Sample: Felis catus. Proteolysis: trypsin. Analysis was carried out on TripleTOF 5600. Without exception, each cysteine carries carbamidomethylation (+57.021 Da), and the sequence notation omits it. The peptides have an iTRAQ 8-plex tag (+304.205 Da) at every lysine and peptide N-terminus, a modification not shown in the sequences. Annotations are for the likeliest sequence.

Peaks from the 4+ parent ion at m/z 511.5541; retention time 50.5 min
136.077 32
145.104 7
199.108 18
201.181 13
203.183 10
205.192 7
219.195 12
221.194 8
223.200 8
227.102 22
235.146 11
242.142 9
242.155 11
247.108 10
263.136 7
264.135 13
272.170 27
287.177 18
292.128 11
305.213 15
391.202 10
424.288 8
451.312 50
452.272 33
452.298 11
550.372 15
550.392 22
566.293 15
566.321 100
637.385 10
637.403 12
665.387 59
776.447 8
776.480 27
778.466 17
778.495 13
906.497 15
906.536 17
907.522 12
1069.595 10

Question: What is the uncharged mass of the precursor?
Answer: By the relation M = (m/z − 1.00728) × 4, M is 2042.187 Da.

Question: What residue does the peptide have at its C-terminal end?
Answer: Lysine (K).

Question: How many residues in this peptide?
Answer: Length: 12 residues.

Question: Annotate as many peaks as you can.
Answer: y1 (451.312) | y2 (550.392) | y4 (776.480) | b2 (566.321) | b3 (665.387) | b4 (778.466) | b5 (906.536) | b6 (1069.595) | a1 (424.288) | a3 (637.403) | PE-CO internal (199.108) | PE internal (227.102) | YV internal (263.136) | QY-CO internal (264.135) | QY internal (292.128) | imm Y (136.077) | intact tag (305.213)

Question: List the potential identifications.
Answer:
1) FNVLQYVVPEVK (confident, 99%)

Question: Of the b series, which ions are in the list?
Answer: b2, b3, b4, b5 and b6.

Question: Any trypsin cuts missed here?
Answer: The peptide contains none.

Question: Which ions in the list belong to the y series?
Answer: y1, y2 and y4.